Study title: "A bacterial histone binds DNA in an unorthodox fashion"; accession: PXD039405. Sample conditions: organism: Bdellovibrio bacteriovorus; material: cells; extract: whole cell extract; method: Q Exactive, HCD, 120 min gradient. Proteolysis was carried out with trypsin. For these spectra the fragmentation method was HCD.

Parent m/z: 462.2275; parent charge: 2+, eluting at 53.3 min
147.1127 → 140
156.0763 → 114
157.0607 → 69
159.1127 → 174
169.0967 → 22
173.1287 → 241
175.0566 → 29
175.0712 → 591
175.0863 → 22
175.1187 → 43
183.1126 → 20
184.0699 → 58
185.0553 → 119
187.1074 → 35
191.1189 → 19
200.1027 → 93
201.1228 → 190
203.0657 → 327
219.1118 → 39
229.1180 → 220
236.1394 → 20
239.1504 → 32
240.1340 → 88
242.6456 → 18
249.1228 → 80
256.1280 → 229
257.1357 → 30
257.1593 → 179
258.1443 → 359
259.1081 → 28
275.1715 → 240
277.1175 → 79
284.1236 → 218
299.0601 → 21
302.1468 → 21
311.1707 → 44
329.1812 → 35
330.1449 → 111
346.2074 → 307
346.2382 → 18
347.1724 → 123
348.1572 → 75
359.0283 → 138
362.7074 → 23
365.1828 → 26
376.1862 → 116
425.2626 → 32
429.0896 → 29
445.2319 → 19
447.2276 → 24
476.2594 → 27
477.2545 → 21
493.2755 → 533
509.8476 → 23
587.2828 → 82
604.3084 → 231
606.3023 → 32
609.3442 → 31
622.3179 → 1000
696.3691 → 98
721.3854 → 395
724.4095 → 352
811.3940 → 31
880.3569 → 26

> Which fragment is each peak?
147.11	y1
275.17	y2
346.21	y3
493.28	y4
622.32	y5
721.39	y6
203.07	b2
257.16	y2-H2O
258.14	y2-NH3
329.18	y3-NH3
604.31	y5-H2O
185.06	b2-H2O
284.12	b3-H2O
175.07	a2
159.11	int SV-CO
169.10	int SV-H2O
187.11	int SV
191.12	int FA-CO
200.10	int AQ
201.12	int VE-CO
219.11	int FA
229.12	int VE
249.12	int EF-CO
259.11	int EF-H2O
277.12	int EF
330.14	int EFA-H2O
347.17	int FAQ
348.16	int EFA
376.19	int VEF

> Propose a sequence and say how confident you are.
DSVEFAQK
Confidence: near certain

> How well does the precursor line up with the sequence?
The calculated m/z equals 462.2271; accordingly, the error equals +0.9 ppm.